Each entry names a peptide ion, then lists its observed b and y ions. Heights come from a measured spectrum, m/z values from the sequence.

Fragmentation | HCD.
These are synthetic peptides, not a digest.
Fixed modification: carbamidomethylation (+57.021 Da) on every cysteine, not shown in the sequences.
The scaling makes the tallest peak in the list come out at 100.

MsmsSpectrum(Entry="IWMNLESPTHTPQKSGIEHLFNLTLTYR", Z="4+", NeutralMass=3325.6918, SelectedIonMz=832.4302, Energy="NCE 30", mzs=[175.119, 300.171, 431.211, 545.254, 552.314, 639.354, 653.362, 658.338, 673.034, 766.446, 816.411, 832.444, 847.447, 875.933, 880.489, 890.461, 896.491, 928.156, 1009.047, 1009.850, 1027.557, 1059.571, 1140.641], intensities=[5, 24, 1, 3, 2, 4, 4, 3, 2, 3, 3, 100, 6, 3, 7, 7, 2, 5, 7, 19, 13, 3, 4], assignment=["y(1)", "b(2)", "b(3)", "b(4)", "y(4)", "y(10)++", "y(5)", "b(5)", "y(17)+++", "y(6)", "b(21)+++", "y(14)++", "y(22)+++", "b(15)++", "y(7)", "y(23)+++", "y(15)++", "y(24)+++", "y(17)++", "y(26)+++", "y(8)", "y(18)++", "y(9)"])

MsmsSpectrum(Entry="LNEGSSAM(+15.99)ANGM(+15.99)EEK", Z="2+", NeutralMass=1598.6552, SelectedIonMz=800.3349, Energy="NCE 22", mzs=[147.113, 228.134, 276.155, 357.177, 405.198, 414.198, 501.230, 552.233, 588.262, 593.739, 609.255, 622.250, 659.299, 686.771, 723.298, 743.793, 794.335, 806.335, 877.372, 941.370, 991.415, 1012.407, 1099.439, 1186.471, 1195.472, 1243.493, 1324.514, 1372.536, 1453.557], intensities=[10, 33, 10, 31, 11, 12, 15, 8, 5, 2, 31, 7, 8, 100, 34, 39, 51, 15, 19, 47, 10, 35, 52, 21, 6, 48, 5, 24, 10], assignment=["y(1)", "b(2)", "y(2)", "b(3)", "y(3)", "b(4)", "b(5)", "y(4)", "b(6)", "y(11)++", "y(5)", "y(12)++", "b(7)", "y(13)++", "y(6)", "y(14)++", "y(7)", "b(8)", "b(9)", "y(8)", "b(10)", "y(9)", "y(10)", "y(11)", "b(12)", "y(12)", "b(13)", "y(13)", "b(14)"])

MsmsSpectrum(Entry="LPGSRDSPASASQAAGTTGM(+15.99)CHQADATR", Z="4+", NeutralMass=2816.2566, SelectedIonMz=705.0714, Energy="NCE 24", mzs=[211.144, 276.167, 313.666, 347.204, 355.198, 357.182, 399.696, 405.709, 441.227, 462.231, 479.712, 484.743, 498.214, 520.262, 521.893, 533.268, 553.229, 563.778, 564.579, 581.740, 593.590, 617.269, 626.326, 627.807, 632.264, 646.279, 661.326, 663.326, 682.788, 698.844, 702.309, 711.298, 713.358, 727.355, 731.320, 746.817, 777.879, 782.336, 798.385, 828.403, 846.365, 869.714, 881.448, 889.881, 902.065, 925.399, 968.480, 968.915, 1039.517, 1126.549, 1254.607], intensities=[2, 1, 1, 6, 1, 1, 1, 1, 6, 2, 1, 7, 3, 17, 3, 2, 3, 19, 6, 9, 6, 2, 1, 43, 11, 2, 3, 65, 18, 35, 10, 92, 4, 5, 1, 100, 3, 70, 1, 1, 13, 4, 4, 13, 3, 3, 3, 2, 8, 3, 1], assignment=["b(2)", "y(2)", "b(6)++", "y(3)", "b(4)", "b(7)++", "y(7)++", "b(8)++", "b(9)++", "y(4)", "y(8)++", "b(10)++", "y(14)+++", "b(11)++", "y(15)+++", "y(5)", "y(9)++", "b(12)++", "y(16)+++", "y(10)++", "y(17)+++", "y(18)+++", "b(6)", "b(13)++", "y(11)++", "y(19)+++", "y(6)", "b(14)++", "y(12)++", "b(15)++", "y(21)+++", "y(13)++", "b(7)", "b(16)++", "y(22)+++", "y(14)++", "b(17)++", "y(15)++", "y(7)", "b(18)++", "y(16)++", "y(26)+++", "b(9)", "y(17)++", "y(27)+++", "y(18)++", "b(10)", "y(19)++", "b(11)", "b(12)", "b(13)"])